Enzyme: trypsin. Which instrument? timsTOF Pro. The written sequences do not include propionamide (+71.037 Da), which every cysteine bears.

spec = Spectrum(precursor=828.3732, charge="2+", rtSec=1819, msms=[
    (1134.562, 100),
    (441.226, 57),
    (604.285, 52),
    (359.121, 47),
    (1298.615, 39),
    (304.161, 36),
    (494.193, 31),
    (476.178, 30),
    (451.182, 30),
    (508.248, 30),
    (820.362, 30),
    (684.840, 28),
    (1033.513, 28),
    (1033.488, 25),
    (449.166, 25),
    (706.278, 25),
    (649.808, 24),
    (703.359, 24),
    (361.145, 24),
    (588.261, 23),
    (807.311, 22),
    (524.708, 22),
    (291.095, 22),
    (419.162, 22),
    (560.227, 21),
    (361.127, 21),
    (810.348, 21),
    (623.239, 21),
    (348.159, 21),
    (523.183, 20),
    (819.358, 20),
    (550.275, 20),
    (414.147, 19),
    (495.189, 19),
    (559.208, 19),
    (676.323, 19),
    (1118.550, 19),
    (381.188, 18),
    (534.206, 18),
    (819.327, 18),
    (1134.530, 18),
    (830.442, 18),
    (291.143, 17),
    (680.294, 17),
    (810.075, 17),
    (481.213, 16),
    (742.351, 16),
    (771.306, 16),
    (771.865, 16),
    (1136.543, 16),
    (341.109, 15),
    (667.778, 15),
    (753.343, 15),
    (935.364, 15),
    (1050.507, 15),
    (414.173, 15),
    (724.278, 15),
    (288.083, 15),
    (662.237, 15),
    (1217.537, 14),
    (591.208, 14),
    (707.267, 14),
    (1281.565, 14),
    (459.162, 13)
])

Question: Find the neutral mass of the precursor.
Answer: Neutral mass = 2 × (m/z − 1.00728) = 1654.732 Da.

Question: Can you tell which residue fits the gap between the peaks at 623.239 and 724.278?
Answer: Between the peaks lies a gap of 101.039, matching threonine (T), for which the residue mass is 101.048.

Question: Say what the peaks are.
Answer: 304.161 is y2; 441.226 is y3; 604.285 is y4; 703.359 is y5; 1033.513 is y8; 1134.562 is y9; 684.840 is y11 2+; 742.351 is y12 2+; 288.083 is b3; 359.121 is b4; 623.239 is b6; 724.278 is b7; 508.248 is y8-H2O 2+; 676.323 is y11-NH3 2+; 341.109 is b4-H2O; 706.278 is b7-H2O; 707.267 is b7-NH3; 807.311 is b8-H2O; 935.364 is b9-H2O; 667.778 is b12-H2O 2+; 819.358 is precursor-H2O 2+; 451.182 is DAYT internal

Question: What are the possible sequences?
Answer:
1) N[+0.9840]GDAYTTTQVYHER	very high, 98%

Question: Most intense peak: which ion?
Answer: At m/z 1134.562: y9, corresponding to the last 9 residues (TTTQVYHER), charge 1+.

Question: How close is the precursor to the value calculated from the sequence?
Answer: Calc. m/z 828.3684, error +5.7 ppm.

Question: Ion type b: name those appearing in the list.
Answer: b3, b4, b6 and b7.